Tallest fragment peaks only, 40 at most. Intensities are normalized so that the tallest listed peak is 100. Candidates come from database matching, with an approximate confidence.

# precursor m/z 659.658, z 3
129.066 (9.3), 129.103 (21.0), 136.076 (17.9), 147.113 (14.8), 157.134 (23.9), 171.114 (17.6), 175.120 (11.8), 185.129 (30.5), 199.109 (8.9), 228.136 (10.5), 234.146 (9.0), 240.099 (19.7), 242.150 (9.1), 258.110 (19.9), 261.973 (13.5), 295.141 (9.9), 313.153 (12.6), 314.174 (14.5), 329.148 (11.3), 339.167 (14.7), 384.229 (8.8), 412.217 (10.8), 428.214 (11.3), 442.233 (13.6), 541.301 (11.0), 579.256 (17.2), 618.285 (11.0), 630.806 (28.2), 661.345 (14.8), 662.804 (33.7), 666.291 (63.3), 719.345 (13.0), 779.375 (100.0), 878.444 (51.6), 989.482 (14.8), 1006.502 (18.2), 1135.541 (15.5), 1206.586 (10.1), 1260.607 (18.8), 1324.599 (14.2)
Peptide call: QSPPPPQQQQSQSQQQR
Est. probability: 60%
Neutral mass: 1975.952 Da
Matched peaks: 175.12 = y(1) | 295.14 = b(3)-H2O | 313.15 = b(3) | 989.48 = y(8)

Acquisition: Sample: Arabidopsis thaliana. Sample conditions: strain: Col-0; genotype: wild type; material: seedlings (cotyledons); treatment: none (no lincomycin); time: 6 days after sowing; extract: soluble protein fraction. Digestion of the proteins employed trypsin. The mass spectrometer used for acquisition was Q Exactive.